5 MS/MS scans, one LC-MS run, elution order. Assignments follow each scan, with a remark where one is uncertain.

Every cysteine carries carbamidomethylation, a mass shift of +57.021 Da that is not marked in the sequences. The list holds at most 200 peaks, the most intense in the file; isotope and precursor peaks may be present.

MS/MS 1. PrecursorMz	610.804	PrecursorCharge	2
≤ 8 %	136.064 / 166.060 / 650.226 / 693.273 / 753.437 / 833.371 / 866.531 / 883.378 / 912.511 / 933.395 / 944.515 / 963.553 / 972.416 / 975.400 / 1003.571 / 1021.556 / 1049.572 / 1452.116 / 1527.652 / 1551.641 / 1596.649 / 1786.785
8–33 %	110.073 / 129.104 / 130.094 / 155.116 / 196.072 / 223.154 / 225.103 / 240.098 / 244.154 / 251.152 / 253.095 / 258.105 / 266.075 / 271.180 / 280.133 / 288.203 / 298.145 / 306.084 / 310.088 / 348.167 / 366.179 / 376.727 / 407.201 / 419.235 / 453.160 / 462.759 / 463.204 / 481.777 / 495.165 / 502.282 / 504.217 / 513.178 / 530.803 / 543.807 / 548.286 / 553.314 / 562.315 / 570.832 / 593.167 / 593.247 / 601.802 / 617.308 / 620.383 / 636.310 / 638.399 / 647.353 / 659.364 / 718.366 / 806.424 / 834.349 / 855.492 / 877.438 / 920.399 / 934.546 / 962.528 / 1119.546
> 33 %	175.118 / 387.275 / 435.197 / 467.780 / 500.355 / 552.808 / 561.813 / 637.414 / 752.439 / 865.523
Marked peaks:
m/z 175.118: y1
m/z 288.203: y2
m/z 387.275: y3
m/z 500.355: y4
m/z 637.414: y5
m/z 752.439: y6
m/z 376.727: y6 2+
m/z 865.523: y7
m/z 1119.546: y9
m/z 834.349: b7
m/z 933.395: b8
m/z 271.180: y2-NH3
m/z 620.383: y5-NH3
m/z 934.546: y8-H3PO4
m/z 467.780: y8-H3PO4 2+
m/z 258.105: b3-H3PO4
m/z 561.813: p-H3PO4 2+
m/z 601.802: p-H2O 2+
m/z 223.154: int HI-CO
m/z 251.152: int HI
m/z 253.095: int DH
m/z 366.179: int LDH
m/z 110.073: H immonium
m/z 562.315: p-H3PO4 2+ isotope
m/z 753.437: y6 isotope
m/z 866.531: y7 isotope
Putative IDs:
- TSS[Phospho]LDHIVLR 0.95

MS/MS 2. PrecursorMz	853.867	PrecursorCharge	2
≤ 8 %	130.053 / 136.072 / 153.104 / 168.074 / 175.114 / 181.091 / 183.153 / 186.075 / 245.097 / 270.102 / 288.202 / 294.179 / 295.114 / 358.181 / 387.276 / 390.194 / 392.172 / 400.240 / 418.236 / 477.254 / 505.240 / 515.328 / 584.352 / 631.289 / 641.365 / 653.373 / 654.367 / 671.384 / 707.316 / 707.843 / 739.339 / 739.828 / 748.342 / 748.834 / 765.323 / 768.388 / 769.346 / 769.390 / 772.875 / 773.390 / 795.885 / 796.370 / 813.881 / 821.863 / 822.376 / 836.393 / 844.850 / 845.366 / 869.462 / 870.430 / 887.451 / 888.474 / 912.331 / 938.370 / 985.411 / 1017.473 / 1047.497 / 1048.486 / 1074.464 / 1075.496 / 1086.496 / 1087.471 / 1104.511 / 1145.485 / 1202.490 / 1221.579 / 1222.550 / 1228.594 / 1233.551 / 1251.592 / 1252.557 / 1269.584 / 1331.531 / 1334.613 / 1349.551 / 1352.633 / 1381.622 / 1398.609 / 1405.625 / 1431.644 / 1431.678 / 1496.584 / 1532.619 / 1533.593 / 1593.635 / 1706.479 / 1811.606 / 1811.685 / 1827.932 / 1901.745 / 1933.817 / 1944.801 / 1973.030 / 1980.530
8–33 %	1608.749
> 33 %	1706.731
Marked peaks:
m/z 288.202: y2
m/z 387.276: y3
m/z 515.328: y4
m/z 769.346: y6
m/z 1202.490: y10
m/z 1349.551: y11
m/z 1496.584: y12
m/z 1593.635: y13
m/z 358.181: b3
m/z 505.240: b4
m/z 938.370: b8
m/z 1532.619: b13
m/z 584.352: y5-H3PO4
m/z 671.384: y6-H3PO4
m/z 887.451: y8-H3PO4
m/z 1047.497: y9-H3PO4
m/z 1104.511: y10-H3PO4
m/z 1251.592: y11-H3PO4
m/z 1331.531: y11-H2O
m/z 1398.609: y12-H3PO4
m/z 748.342: y13-H3PO4 2+
m/z 294.179: b3-CH4SO
m/z 477.254: a4
m/z 821.863: p-CH4SO 2+
m/z 844.850: p-H2O 2+
m/z 845.366: p-NH3 2+
m/z 1706.731: p
Putative IDs:
- LPM[Oxidation]FGCTDSS[Phospho]QVLR 0.80
- LPM[Oxidation]FGCTDS[Phospho]SQVLR 0.20
The peaks do not settle the modification site.

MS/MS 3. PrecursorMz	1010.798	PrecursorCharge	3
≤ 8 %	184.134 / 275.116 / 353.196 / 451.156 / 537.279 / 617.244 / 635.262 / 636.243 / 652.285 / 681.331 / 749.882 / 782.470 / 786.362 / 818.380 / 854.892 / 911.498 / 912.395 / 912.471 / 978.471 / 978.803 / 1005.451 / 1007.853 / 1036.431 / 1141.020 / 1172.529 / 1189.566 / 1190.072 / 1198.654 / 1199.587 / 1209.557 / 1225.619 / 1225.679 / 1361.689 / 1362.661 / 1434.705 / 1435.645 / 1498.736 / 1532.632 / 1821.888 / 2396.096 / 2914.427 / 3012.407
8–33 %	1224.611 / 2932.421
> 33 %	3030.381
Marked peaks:
m/z 635.262: y5
m/z 1532.632: y14
m/z 782.470: b8
m/z 911.498: b9
m/z 1224.611: b12
m/z 1361.689: b13
m/z 1498.736: b14
m/z 749.882: b14 2+
m/z 1821.888: b17
m/z 2396.096: b23
m/z 353.196: y3-H3PO4
m/z 537.279: y5-H3PO4
m/z 617.244: y5-H2O
m/z 786.362: y15-H3PO4 2+
m/z 854.892: y16-H3PO4 2+
m/z 912.395: y17-H3PO4 2+
m/z 1189.566: b23-H2O 2+
m/z 3030.381: p
m/z 1190.072: b23-H2O 2+ isotope
m/z 1225.619: b12 isotope
Putative IDs:
- RGEGLVAVEPTDHHHADGTTTVDPSHS[Phospho]K 0.65
- RGEGLVAVEPTDHHHADGTTTVDPS[Phospho]HSK 0.25
The peaks do not settle the modification site.

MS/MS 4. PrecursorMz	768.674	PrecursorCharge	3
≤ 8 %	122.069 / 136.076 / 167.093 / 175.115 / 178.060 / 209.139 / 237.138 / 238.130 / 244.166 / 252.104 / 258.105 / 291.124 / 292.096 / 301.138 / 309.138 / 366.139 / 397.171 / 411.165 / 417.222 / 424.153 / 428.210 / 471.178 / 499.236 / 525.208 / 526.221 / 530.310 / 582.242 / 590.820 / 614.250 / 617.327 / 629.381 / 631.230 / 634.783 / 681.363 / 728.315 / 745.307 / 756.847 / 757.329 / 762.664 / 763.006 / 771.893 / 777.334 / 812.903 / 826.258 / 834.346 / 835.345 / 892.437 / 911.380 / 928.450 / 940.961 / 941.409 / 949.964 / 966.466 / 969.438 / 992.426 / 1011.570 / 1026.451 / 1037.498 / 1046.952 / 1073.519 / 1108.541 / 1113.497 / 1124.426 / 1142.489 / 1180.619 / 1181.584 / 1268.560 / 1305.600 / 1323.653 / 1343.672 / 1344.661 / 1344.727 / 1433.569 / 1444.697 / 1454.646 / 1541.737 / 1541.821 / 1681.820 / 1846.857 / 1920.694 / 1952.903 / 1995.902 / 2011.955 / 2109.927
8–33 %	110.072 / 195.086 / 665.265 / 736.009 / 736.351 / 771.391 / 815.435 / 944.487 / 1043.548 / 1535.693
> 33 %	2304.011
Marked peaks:
m/z 417.222: y3
m/z 530.310: y4
m/z 629.381: y5
m/z 815.435: y7
m/z 944.487: y8
m/z 1043.548: y9
m/z 1180.619: y10
m/z 1343.672: y11
m/z 1444.697: y12
m/z 771.391: y13 2+
m/z 1995.902: y17
m/z 2109.927: y18
m/z 195.086: b2
m/z 424.153: b4
m/z 525.208: b5
m/z 1124.426: b10
m/z 631.230: b11 2+
m/z 812.903: y14-H3PO4 2+
m/z 1681.820: y15-H3PO4
m/z 2011.955: y18-H3PO4
m/z 1046.952: y18-NH3 2+
m/z 291.124: b3-H2O
m/z 665.265: b7-H3PO4
m/z 582.242: b11-H3PO4 2+
m/z 167.093: a2
m/z 736.009: p-H3PO4 3+
m/z 762.664: p-H2O 3+
m/z 2304.011: p
m/z 110.072: H immonium
m/z 136.076: Y immonium
m/z 771.893: y13 2+ isotope
Putative IDs:
- GHNDTGT[Phospho]PTYHVEGEVIQNR 0.99

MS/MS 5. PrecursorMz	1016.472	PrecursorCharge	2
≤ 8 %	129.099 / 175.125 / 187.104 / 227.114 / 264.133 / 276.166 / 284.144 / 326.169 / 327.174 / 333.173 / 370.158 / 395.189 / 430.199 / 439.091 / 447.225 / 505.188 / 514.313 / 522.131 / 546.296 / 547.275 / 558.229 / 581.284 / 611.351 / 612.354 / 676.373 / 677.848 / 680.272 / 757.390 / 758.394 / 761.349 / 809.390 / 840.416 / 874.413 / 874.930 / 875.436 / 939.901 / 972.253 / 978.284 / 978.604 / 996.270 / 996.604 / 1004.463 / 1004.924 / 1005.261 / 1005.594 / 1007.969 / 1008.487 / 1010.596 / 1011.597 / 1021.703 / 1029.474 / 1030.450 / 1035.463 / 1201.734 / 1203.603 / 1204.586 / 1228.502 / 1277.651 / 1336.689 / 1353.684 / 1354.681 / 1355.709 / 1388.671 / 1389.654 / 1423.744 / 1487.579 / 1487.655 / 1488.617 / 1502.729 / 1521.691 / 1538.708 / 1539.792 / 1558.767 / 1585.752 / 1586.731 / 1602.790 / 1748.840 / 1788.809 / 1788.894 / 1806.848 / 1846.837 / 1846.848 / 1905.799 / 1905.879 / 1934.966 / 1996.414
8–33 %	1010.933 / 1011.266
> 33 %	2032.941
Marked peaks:
m/z 333.173: y3
m/z 447.225: y4
m/z 546.296: y5
m/z 1585.752: b15
m/z 430.199: y4-NH3
m/z 581.284: b6-H2O
m/z 1388.671: b14-H3PO4
m/z 1007.969: p-NH3 2+
Putative IDs:
- SVPLDSPPRPSS[Phospho]ADVNGEK 0.20
- SVPLDSPPRPS[Phospho]SADVNGEK 0.15
- SVPLDS[Phospho]PPRPSSADVNGEK 0.15
- S[Phospho]VPLDSPPRPSSADVNGEK 0.10
- anything else 0.40
The peaks do not settle the modification site.

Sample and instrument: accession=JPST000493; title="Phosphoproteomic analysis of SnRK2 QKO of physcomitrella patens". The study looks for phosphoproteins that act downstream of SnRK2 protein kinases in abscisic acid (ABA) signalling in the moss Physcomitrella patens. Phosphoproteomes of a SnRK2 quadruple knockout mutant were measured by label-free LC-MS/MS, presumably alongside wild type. Recorded for this sample: organism: Physcomitrella patens. Digestion enzyme: trypsin. Acquisition instrument: TripleTOF 5600.